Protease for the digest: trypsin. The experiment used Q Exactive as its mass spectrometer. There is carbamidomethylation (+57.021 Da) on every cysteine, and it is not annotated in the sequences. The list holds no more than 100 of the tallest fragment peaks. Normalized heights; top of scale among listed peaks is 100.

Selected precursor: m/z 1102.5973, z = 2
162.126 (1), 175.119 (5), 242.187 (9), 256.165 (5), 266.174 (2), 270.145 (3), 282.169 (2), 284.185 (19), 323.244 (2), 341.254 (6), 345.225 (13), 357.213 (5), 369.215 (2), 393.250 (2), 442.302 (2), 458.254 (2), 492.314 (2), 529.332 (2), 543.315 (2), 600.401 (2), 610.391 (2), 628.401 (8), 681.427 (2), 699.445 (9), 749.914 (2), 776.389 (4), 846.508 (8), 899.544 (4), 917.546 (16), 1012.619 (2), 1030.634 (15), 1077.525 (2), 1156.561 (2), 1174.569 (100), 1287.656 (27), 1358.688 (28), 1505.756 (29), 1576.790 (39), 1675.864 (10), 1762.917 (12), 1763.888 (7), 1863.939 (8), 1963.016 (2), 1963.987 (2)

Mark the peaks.
1174.569 y11, 1576.790 y15, 1505.756 y14, 1358.688 y13, 1287.656 y12, 917.546 b9, 1030.634 b10, 345.225 y3, 1762.917 y17, 1675.864 y16, 699.445 b7, 242.187 b2, 846.508 b8, 628.401 b6, 1863.939 y18, 341.254 b3, 175.119 y1, 776.389 y7, 899.544 b9-18, 270.145 internal PAT, 529.332 b5, 1156.561 y11-18, 681.427 b7-18, 442.302 b4, 610.391 b6-18, 749.914 b15-17^2, 1077.525 y10, 323.244 b3-18, 1012.619 b10-18, 1963.016 y19

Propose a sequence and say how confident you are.
- LKVTSVAFALPATESTQDAVR: confident

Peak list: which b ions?
b2, b3, b4, b5, b6, b7, b8, b9 and b10.

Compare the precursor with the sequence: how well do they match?
We calculate m/z 1102.5997, so the error is -2.2 ppm.